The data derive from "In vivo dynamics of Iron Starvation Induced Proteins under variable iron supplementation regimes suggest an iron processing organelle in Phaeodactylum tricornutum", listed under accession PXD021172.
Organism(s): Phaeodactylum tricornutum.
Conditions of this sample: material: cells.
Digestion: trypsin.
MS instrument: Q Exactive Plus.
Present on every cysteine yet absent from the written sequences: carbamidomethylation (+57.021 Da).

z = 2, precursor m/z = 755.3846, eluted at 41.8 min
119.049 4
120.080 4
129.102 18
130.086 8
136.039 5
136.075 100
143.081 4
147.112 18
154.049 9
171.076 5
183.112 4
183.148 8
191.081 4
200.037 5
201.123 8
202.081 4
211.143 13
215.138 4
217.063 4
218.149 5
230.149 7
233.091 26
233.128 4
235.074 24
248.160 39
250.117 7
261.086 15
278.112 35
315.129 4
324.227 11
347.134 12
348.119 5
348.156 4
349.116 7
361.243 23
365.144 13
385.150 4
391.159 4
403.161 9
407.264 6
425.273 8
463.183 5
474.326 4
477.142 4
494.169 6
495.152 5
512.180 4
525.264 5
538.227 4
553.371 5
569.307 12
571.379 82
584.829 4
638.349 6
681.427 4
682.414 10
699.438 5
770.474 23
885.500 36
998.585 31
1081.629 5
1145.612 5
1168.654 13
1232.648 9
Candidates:
1. YNSM(+15.99)LDAQPLLTK, 0.99
Mods: oxidation on M4
Theoretical neutral mass: 1508.7545 Da
Explained intensity: 81%
Bond coverage: 11 of 12
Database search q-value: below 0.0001
Precursor neutral mass: 1508.755 Da
Annotation: 147.112 [y1] | 248.160 [y2] | 361.243 [y3] | 474.326 [y4] | 571.379 [y5] | 699.438 [y6] | 770.474 [y7] | 885.500 [y8] | 998.585 [y9] | 1145.612 [y10] | 1232.648 [y11] | 278.112 [b2] | 365.144 [b3] | 512.180 [b4] | 129.102 [y1-18] | 130.086 [y1-17] | 230.149 [y2-18] | 553.371 [y5-18] | 681.427 [y6-18] | 682.414 [y6-17] | 1168.654 [y11-64] | 261.086 [b2-17] | 347.134 [b3-18] | 348.119 [b3-17] | 494.169 [b4-18] | 495.152 [b4-17] | 250.117 [a2] | 183.148 [internal PL-28] | 202.081 [internal NS] | 211.143 [internal PL] | 215.138 [internal LT] | 217.063 [internal SM(+15.99)-18] | 235.074 [internal SM(+15.99)] | 315.129 [internal DAQ] | 324.227 [internal PLL] | 348.156 [internal SM(+15.99)L] | 349.116 [internal NSM(+15.99)] | 425.273 [internal PLLT] | 463.183 [internal SM(+15.99)LD] | 136.075 [Imm-Y]